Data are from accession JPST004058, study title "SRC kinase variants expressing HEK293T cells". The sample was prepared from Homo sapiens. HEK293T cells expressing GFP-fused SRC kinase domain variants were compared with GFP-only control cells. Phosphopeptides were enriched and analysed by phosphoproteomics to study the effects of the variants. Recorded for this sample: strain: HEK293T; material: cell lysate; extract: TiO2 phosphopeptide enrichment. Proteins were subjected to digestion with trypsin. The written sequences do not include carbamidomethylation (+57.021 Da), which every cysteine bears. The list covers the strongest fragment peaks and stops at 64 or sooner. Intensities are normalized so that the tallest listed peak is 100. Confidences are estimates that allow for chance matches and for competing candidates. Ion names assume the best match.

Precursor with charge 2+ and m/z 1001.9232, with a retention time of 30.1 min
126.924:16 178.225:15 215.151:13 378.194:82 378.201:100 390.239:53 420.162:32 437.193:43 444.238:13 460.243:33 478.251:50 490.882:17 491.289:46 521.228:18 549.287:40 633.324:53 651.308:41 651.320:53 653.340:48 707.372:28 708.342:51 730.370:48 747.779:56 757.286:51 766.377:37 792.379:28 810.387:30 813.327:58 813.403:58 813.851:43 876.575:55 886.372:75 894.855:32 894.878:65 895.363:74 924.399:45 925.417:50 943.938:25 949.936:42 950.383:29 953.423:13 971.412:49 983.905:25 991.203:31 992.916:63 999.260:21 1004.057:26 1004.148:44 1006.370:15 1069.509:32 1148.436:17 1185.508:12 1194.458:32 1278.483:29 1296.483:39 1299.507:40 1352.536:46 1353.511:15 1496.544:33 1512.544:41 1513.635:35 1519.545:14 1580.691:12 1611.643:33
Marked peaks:
mz,ion
378.201,b3
390.239,int(LYL)
460.243,y4-H2O
478.251,y4
491.289,b4
549.287,y5
651.320,b5
708.342,b6
747.779,y13-H2O²⁺
813.327,y14²⁺
894.855,y15²⁺
924.399,b8
950.383,y8
992.916,precursor-H2O²⁺
1194.458,y10
1278.483,b10-H2O
1296.483,b10
1352.536,y12
1353.511,b11
1512.544,y13
Top hit: TLYLCGTDEY[Phospho]GTATETK 99%
Formula: C82H128N19O35PS
Theoretical neutral mass: 2001.8279 Da
Precursor error: +2.0 ppm
Intensity explained: 37%
Bonds covered: 12 of 16
Neutral mass: 2001.832 Da
Cleavage: one end was not made by the enzyme
Order not shown by the fragments: T1-L2, T14-K17